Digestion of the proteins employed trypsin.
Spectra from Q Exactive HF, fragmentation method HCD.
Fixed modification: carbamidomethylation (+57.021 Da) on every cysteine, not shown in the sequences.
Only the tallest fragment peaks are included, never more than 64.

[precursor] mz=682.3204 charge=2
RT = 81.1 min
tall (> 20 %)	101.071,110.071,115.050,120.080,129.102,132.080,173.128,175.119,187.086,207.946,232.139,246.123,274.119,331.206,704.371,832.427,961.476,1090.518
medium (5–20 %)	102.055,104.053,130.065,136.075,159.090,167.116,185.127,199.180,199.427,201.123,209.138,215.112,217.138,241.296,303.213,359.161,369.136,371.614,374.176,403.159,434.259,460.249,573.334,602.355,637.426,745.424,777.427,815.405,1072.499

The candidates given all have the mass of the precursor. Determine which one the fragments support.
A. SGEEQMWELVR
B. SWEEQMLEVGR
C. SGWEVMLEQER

Option B: SWEEQMLEVGR. A count of matched b and y ions gives 3 for A, 11 for B and 1 for C.

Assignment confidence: secure
Annotation: 101.071 [imm. Q], 102.055 [imm. E], 104.053 [imm. M], 159.090 [imm. W], 175.119 [y1], 215.112 [y2-17], 232.139 [y2], 246.123 [a2], 274.119 [b2], 331.206 [y3], 403.159 [b3], 460.249 [y4], 573.334 [y5], 704.371 [y6], 815.405 [y7-17], 832.427 [y7], 961.476 [y8], 1072.499 [y9-18], 1090.518 [y9]